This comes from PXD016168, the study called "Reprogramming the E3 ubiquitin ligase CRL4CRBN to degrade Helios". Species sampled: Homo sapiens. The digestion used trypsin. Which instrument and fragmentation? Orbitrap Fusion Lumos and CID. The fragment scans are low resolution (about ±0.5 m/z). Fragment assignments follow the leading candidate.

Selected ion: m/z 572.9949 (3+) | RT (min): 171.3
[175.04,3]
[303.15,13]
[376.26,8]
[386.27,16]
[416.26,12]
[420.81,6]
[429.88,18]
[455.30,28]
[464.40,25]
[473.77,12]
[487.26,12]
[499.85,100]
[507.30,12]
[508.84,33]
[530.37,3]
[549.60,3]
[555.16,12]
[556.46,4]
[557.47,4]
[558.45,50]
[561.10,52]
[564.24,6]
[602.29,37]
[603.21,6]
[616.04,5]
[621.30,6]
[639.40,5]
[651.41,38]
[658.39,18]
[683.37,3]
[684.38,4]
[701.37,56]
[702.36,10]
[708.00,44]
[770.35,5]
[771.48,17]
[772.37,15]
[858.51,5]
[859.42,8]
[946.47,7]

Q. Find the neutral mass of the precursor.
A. 1715.963 Da, i.e. (m/z − 1.00728) × 3.

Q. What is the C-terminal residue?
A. It is arginine (R).

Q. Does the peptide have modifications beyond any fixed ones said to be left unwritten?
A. Reportable modification: yes; a TMT 6/10/11-plex tag on the N-terminus.

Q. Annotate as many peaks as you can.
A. 175.04 y1; 303.15 y2; 386.27 b5 2+; 416.26 y3; 429.88 b6 2+ or y8 2+; 464.40 b7-H2O 2+; 473.77 y9 2+ or b7 2+; 487.26 y4; 499.85 b8-H2O 2+; 508.84 b8 2+; 530.37 y10 2+; 558.45 b9 2+; 602.29 y5; 603.21 y5 M+1; 616.04 b10 2+; 651.41 b11 2+; 658.39 b4; 683.37 y6-H2O; 684.38 y6-NH3; 701.37 y6; 702.36 y6 M+1; 708.00 b12 2+; 771.48 b5; 858.51 b6; 859.42 y8; 946.47 y9

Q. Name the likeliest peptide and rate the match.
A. (+229.16)-SLEVISSAVDALQR - 99%